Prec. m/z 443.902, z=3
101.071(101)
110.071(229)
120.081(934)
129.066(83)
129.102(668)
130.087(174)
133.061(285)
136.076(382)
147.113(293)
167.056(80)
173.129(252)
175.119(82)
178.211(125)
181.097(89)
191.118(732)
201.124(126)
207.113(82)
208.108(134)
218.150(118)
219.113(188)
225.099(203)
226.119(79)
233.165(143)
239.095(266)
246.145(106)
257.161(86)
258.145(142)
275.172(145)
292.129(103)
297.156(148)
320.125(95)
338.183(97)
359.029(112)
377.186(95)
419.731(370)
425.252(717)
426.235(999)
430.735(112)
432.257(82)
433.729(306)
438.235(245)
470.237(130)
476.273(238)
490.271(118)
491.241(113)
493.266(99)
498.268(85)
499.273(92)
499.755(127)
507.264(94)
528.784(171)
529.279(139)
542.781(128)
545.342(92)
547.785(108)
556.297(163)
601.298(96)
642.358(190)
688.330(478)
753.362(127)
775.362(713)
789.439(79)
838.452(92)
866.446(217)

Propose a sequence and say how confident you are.
AFIKERN(deam)SHLN
Conf.: 0.99

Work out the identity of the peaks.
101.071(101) ?
110.071(229) immonium H
120.081(934) immonium F
129.066(83) ?
129.102(668) ?
130.087(174) ?
133.061(285) y1
136.076(382) ?
147.113(293) ?
167.056(80) ?
173.129(252) ?
175.119(82) ?
178.211(125) ?
181.097(89) ?
191.118(732) a2
201.124(126) ?
207.113(82) ?
208.108(134) ?
218.150(118) ?
219.113(188) b2
225.099(203) ?
226.119(79) ?
233.165(143) ?
239.095(266) ?
246.145(106) y2
257.161(86) ?
258.145(142) ?
275.172(145) ?
292.129(103) ?
297.156(148) ?
320.125(95) ?
338.183(97) internal SHL
359.029(112) ?
377.186(95) ?
419.731(370) ?
425.252(717) ?
426.235(999) ?
430.735(112) b7^2
432.257(82) ?
433.729(306) ?
438.235(245) ?
470.237(130) y4
476.273(238) ?
490.271(118) ?
491.241(113) y8-17^2
493.266(99) ?
498.268(85) ?
499.273(92) ?
499.755(127) y8^2
507.264(94) ?
528.784(171) ?
529.279(139) internal KERN(deam)
542.781(128) b9^2
545.342(92) ?
547.785(108) y9-17^2
556.297(163) y9^2
601.298(96) ?
642.358(190) ?
688.330(478) ?
753.362(127) ?
775.362(713) ?
789.439(79) ?
838.452(92) ?
866.446(217) ?

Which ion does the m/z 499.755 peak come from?
The signal at m/z 499.755 corresponds to y8^2, namely the last 8 residues (KERNSHLN), charge 2+.